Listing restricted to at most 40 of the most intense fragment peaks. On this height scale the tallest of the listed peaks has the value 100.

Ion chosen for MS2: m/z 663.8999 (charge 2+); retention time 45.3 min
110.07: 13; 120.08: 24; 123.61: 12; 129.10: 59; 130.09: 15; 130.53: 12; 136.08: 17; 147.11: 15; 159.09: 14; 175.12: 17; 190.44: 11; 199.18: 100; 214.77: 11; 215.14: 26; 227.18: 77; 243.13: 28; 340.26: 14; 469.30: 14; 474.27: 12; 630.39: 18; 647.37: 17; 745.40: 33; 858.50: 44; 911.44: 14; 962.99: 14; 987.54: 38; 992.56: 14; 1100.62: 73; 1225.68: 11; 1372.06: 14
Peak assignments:
129.10  y(1)-H2O
130.09  y(1)-NH3
147.11  y(1)
199.18  a(2)
215.14  int. LE-CO
227.18  b(2)
243.13  int. LE
340.26  b(3)
469.30  b(4)
630.39  y(6)
745.40  y(7)
858.50  y(8)
987.54  y(9)
1100.62  y(10)
Peptide call: IILELDGEVVVK - confident
Formula: C61H107N13O19
Monoisotopic mass: 1325.7806 Da
Error: +3.5 ppm
Explained intensity: 71%
Bond coverage: 6 of 11
Residues the ladder does not order: G7-V11

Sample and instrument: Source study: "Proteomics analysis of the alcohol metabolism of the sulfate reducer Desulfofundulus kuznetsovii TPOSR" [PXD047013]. The sample under study is from Desulfofundulus sp. TPOSR. Sample details: strain: TPOSR (DSM 110707); genome: GCF_011393055.1; material: cells; treatment: lactate (20 mM) as electron donor; time: mid-exponential phase. Proteins were subjected to digestion with trypsin. Note that the data were acquired on Orbitrap Exploris 480 with HCD fragmentation.